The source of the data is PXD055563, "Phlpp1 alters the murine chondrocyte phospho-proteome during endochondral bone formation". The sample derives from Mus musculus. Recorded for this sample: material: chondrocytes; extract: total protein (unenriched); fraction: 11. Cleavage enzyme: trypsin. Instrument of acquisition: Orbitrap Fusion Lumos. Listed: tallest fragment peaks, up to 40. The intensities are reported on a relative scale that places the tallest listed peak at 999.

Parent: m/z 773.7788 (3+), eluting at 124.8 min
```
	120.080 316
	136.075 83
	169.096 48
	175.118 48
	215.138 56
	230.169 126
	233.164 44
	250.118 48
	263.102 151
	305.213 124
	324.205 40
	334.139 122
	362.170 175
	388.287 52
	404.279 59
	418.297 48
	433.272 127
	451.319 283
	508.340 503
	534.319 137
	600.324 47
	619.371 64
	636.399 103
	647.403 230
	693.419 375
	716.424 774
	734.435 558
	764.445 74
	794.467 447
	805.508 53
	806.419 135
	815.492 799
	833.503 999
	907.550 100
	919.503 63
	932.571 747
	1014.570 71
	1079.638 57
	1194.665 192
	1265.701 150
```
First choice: [TMTpro]-QTLSVVFDAFITGQGK[TMTpro]
P(correct): 0.99
Other possibilities: n/a
Calculated mass: 2318.3131 Da
Error: +0.6 ppm
Share of listed intensity explained: 89%
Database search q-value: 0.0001
Annotation: {"451.319": "y1", "508.340": "y2", "636.399": "y3", "693.419": "y4", "794.467": "y5", "907.550": "y6", "433.272": "b1", "534.319": "b2", "647.403": "b3", "734.435": "b4", "833.503": "b5", "932.571": "b6", "1079.638": "b7", "1194.665": "b8", "1265.701": "b9", "619.371": "y3-NH3", "716.424": "b4-H2O", "815.492": "b5-H2O", "805.508": "a5", "215.138": "TL internal", "263.102": "FD internal", "334.139": "FDA internal", "362.170": "VFD internal", "120.080": "imm. F", "305.213": "whole tag"}